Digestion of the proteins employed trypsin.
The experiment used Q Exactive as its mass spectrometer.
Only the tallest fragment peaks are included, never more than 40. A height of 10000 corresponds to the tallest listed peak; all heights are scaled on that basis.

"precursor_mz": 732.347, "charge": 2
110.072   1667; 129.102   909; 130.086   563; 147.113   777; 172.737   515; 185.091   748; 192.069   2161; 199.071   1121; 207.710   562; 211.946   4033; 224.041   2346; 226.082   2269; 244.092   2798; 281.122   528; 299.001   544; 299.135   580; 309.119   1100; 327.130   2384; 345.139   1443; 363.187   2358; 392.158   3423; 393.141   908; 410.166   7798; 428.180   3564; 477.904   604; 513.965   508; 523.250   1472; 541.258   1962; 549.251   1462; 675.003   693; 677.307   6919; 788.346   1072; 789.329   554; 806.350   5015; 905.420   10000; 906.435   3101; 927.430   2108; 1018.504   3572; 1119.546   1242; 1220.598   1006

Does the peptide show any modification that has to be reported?
No, nothing to report.

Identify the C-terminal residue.
K, that is, lysine.

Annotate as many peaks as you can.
{"129.102": "y_1-H2O", "130.086": "y_1-NH3", "147.113": "y_1", "226.082": "b_2-H2O", "244.092": "b_2", "327.130": "b_3-H2O", "345.139": "b_3", "363.187": "y_3", "428.180": "b_4-H2O", "541.258": "b_5-H2O", "549.251": "y_5", "677.307": "y_7", "788.346": "y_8-H2O", "789.329": "y_8-NH3", "806.350": "y_8", "905.420": "y_9", "1018.504": "y_10", "1119.546": "y_11", "1220.598": "y_12"}

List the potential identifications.
ENTTIVEGAGETDK
Certainty: very high
Alternatives: none found

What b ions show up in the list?
b2 and b3.

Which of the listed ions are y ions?
y1, y3, y5, y7, y8, y9, y10, y11 and y12.